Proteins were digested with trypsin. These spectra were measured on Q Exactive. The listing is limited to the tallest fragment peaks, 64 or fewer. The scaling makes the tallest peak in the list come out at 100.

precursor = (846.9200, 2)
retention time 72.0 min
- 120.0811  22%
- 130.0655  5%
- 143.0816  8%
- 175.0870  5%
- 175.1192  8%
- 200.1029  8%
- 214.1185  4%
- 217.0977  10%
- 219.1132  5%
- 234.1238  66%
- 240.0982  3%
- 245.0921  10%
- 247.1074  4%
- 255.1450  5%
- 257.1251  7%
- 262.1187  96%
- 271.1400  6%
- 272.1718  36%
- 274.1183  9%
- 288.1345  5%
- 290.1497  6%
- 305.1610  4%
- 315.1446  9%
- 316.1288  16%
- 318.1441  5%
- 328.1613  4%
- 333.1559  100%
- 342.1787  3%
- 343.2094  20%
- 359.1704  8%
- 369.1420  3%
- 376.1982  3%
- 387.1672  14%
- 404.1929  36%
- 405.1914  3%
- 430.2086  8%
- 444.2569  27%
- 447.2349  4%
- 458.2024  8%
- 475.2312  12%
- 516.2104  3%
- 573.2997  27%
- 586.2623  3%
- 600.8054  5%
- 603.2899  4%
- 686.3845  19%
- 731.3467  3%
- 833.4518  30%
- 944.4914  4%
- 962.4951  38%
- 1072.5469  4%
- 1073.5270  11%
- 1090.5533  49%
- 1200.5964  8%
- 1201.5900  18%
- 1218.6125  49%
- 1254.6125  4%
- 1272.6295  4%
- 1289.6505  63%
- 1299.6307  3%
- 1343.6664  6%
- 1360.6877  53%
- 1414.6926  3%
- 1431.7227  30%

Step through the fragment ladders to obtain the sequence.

Since the precursor at m/z 846.9200 has charge 2+, its neutral mass is 1691.825 Da.

y ladder, read from the C-terminal end, beginning with water plus a proton (19.018):
y1 175.1192: +156.1014 = R
y2 272.1718: +97.0526 = P
y3 343.2094: +71.0376 = A
y4 444.2569: +101.0475 = T
y5 573.2997: +129.0428 = E
y6 686.3845: +113.0848 = L/I
y7 833.4518: +147.0673 = F
y8 962.4951: +129.0433 = E
y9 1090.5533: +128.0582 = Q
y10 1218.6125: +128.0592 = Q
y11 1289.6505: +71.0380 = A
y12 1360.6877: +71.0372 = A
y13 1431.7227: +71.0350 = A
From the last y ion to the intact peptide (MH+): 261.11 = a gap, perhaps F + N

Start at 1.007 (a proton) and follow the b series from the N-terminus:
b2 262.1187: +261.1114 = a gap, perhaps F + N
b3 333.1559: +71.0372 = A
b4 404.1929: +71.0370 = A
b5 475.2312: +71.0383 = A
b6 603.2899: +128.0587 = Q
b7 731.3467: +128.0568 = Q

Sequence with mass gaps: [261.1114 Da]AAAQQEFLETAPR. Mass does not tell L from I, so L stands for either.

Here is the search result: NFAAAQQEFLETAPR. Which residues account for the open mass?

NF weighs 261.111, for the gap of 261.1114.
The whole peptide comes to 1691.827 Da, against 1691.825 measured.

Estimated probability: 0.99
Peak identities: 120.0811 is Imm-F, 143.0816 is internal AA, 175.1192 is y_1, 200.1029 is internal AQ, 214.1185 is internal AAA, 219.1132 is internal FA, 234.1238 is a_2, 245.0921 is b_2-NH3, 255.1450 is y_2-NH3, 257.1251 is internal QQ, 262.1187 is b_2, 271.1400 is internal AAQ, 272.1718 is y_2, 290.1497 is internal FAA, 305.1610 is a_3, 315.1446 is b_3-H2O, 316.1288 is b_3-NH3, 328.1613 is internal AQQ, 333.1559 is b_3, 342.1787 is internal AAAQ, 343.2094 is y_3, 376.1982 is a_4, 387.1672 is b_4-NH3, 404.1929 is b_4, 444.2569 is y_4, 447.2349 is a_5, 458.2024 is b_5-NH3, 475.2312 is b_5, 573.2997 is y_5, 586.2623 is b_6-NH3, 600.8054 is y_10-H2O 2+, 603.2899 is b_6, 686.3845 is y_6, 731.3467 is b_7, 833.4518 is y_7, 944.4914 is y_8-H2O, 962.4951 is y_8, 1072.5469 is y_9-H2O, 1073.5270 is y_9-NH3, 1090.5533 is y_9, 1200.5964 is y_10-H2O, 1201.5900 is y_10-NH3, 1218.6125 is y_10, 1272.6295 is y_11-NH3, 1289.6505 is y_11, 1343.6664 is y_12-NH3, 1360.6877 is y_12, 1414.6926 is y_13-NH3, 1431.7227 is y_13